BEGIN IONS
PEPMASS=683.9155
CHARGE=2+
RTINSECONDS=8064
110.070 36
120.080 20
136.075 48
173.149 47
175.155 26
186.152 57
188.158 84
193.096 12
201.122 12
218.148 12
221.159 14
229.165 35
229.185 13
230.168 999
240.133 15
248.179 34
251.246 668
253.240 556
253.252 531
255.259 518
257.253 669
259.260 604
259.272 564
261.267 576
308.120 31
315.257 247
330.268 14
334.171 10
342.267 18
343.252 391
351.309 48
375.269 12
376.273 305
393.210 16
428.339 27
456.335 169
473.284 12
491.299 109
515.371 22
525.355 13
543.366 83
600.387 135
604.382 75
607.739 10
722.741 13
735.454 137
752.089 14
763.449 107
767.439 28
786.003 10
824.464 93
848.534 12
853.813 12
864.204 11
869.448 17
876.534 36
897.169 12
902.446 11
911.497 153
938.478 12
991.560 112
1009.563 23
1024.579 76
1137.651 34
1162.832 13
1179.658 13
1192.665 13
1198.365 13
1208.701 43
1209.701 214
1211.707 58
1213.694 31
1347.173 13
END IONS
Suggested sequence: (+229.16)-LLSGYLDK(+229.16) (good, 95%)
Modified residues: a TMT 6/10/11-plex tag on the N-terminus and a TMT 6/10/11-plex tag on K8
Chemical formula: C58[13C]8H109N11[15N]2O17
Theoretical neutral mass: 1365.8273 Da
Matched intensity: 37%
Bond coverage: 7 of 7
Interpreted peaks: [(136.075, "Y immonium"), (230.168, "cleaved tag"), (308.120, "internal SGY"), (315.257, "a1"), (334.171, "internal GYL"), (343.252, "b1"), (376.273, "y1"), (428.339, "a2"), (456.335, "b2"), (473.284, "y2-H2O"), (491.299, "y2"), (515.371, "a3"), (525.355, "b3-H2O"), (543.366, "b3"), (600.387, "b4"), (604.382, "y3"), (735.454, "a5"), (763.449, "b5"), (767.439, "y4"), (824.464, "y5"), (848.534, "a6"), (876.534, "b6"), (911.497, "y6"), (991.560, "b7"), (1024.579, "y7")]

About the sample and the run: This sample is of Mytilus galloprovincialis origin. Recorded for this sample: material: oocytes; multiplexed conditions: seawater control, DMSO 1.5 M, ethylene glycol 1.5 M, each cryoprotectant with flash freezing or monitored slow freezing; fraction: 7. The enzyme used for digestion was trypsin. Which instrument? LTQ Orbitrap Elite.